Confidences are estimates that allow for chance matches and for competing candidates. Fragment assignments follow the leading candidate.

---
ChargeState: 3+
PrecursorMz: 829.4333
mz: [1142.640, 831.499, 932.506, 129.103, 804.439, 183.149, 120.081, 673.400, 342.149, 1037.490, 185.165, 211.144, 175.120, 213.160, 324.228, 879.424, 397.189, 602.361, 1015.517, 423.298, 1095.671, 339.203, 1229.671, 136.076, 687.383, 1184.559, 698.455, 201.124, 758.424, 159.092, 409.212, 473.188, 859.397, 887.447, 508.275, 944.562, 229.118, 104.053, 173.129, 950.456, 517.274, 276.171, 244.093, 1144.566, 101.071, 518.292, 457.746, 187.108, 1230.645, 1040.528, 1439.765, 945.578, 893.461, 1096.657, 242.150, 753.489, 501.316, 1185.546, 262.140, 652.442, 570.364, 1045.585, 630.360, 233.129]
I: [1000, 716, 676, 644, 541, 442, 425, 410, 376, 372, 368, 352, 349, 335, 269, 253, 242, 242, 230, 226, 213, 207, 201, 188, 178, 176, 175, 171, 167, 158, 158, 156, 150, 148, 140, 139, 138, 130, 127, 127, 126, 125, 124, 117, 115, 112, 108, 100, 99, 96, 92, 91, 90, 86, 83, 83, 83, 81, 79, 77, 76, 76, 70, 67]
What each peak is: 175.120 y1; 501.316 y4; 602.361 y5; 673.400 y6; 804.439 y7; 932.506 y8; 1045.585 y9; 1142.640 y10; 1229.671 y11; 213.160 b2; 859.397 b8; 457.746 y8-H2O++; 1439.765 y13-H2O; 185.165 a2; 339.203 internal PIQ; 101.071 imm Q; 104.053 imm M
Candidate: VILTDSDDIGDLSPIQMATNIVR
Estimated probability: 99%
Other possibilities: none
Mods: none
Chemical formula: C106H180N28O38S
Monoisotopic mass: 2485.2734 Da
Error: +1.9 ppm
Matched intensity: 36%
Bond coverage: 11 of 22
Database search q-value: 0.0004
From protein: Calcium channel protein, putative (Tb10.70.4750, Q38BV7)
Stretches of unproven order: V1-I2, L3-D8, I9-L12, N20-V22

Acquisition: The biological source of the sample is Trypanosoma brucei. BioID streptavidin enrichment; short SDS-PAGE single band, reduction, alkylation, in-gel trypsin digest; nanoLC C18 108 min gradient on Q Exactive, positive mode, top-12 data-dependent HCD. Protease used: trypsin. The experiment used Q Exactive as its mass spectrometer. Fragment m/z values are singly charged equivalents where a charge could be assigned, and as recorded otherwise.